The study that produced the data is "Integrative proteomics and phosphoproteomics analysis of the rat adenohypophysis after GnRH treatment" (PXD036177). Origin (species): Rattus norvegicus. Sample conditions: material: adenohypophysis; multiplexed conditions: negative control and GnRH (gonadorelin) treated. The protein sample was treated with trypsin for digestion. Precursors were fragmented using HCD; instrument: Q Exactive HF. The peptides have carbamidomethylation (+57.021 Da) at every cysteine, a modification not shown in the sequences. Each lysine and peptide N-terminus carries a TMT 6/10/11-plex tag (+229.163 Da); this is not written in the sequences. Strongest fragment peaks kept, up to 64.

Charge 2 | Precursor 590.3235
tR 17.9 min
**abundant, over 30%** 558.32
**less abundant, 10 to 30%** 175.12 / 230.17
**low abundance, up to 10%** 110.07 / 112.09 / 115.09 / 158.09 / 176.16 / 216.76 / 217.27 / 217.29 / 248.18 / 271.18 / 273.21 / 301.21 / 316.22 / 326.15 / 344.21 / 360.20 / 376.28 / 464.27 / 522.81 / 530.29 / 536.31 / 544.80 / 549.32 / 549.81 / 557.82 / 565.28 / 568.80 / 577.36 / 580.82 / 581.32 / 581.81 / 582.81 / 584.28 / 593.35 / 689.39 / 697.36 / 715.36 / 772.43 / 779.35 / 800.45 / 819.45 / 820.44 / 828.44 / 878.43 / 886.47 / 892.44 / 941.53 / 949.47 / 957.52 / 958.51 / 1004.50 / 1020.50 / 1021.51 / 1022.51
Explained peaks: 175.12 y1 +R, 689.39 y7, 344.21 b1 +N, 779.35 b6, 892.44 b7 +I, 158.09 y1-NH3, 271.18 y2-NH3, 772.43 y8-CH4SO, 715.36 b6-CH4SO, 828.44 b7-CH4SO, 941.53 b8-CH4SO, 316.22 a1, 558.32 precursor-CH4SO++, 581.32 precursor-H2O++, 581.81 precursor-NH3++, 112.09 Imm-R-NH3, 230.17 tag ion
ID: NM[+15.9949]SSGGILR, probability 0.99
PTMs: oxidation on M2 | Precursor error: +3.7 ppm | Share of listed intensity explained: 63% | Cleavages seen: 5 of 8 | Protein match: Lipopolysaccharide-responsive and beige-like anchor protein (Lrba, A0A0G2JYR4) | Protein's organism: Rattus norvegicus | Observed mass: 1178.632 Da | Order not shown by the fragments: S3-G6